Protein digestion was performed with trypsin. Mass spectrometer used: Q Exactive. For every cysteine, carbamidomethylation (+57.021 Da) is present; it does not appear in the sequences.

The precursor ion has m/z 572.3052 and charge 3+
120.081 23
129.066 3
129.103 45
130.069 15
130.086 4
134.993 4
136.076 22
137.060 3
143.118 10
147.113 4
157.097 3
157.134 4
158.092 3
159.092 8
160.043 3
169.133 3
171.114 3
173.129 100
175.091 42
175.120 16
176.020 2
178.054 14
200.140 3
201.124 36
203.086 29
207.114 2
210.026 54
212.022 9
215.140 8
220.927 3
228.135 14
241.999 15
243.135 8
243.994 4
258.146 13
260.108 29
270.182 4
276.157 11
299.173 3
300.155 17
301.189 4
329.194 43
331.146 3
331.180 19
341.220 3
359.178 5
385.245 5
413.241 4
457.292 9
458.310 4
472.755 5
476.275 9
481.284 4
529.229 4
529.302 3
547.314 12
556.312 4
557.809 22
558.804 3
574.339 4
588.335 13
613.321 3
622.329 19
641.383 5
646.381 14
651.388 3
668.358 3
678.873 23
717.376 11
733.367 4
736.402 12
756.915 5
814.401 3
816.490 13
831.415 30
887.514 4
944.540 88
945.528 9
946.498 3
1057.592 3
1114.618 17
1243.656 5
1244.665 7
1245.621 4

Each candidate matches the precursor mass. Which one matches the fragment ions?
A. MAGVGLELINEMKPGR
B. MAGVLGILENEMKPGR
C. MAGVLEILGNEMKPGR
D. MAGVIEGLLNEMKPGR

Pick D, MAGVIEGLLNEMKPGR. Count of matched b and y ions: 14 for A, 13 for B, 15 for C and 18 for D.

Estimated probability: 99%
What each peak is: y1-NH3+ 158.092, a2+ 175.091, y1+ 175.120, b2+ 203.086, internal AGV 228.135, b3+ 260.108, internal GVI 270.182, internal IEG 300.155, y3+ 329.194, a4+ 331.180, internal LLN 341.220, b4+ 359.178, internal IEGL 413.241, y4+ 457.292, y8++ 472.755, y9++ 529.302, y10++ 557.809, y5+ 588.335, y11-H2O++ 613.321, y11++ 622.329, y12++ 678.873, y6+ 717.376, y14++ 756.915, y7-NH3+ 814.401, y7+ 831.415, y9+ 1057.592, y10+ 1114.618, y11+ 1243.656, y11+ isotope 1244.665
Likely also present: TVGAGIVASIKE (2+), giving b2+ 201.124, b3+ 258.146, y2+ 276.157, y4+ 476.275, y5+ 547.314, y6+ 646.381, y8+ 816.490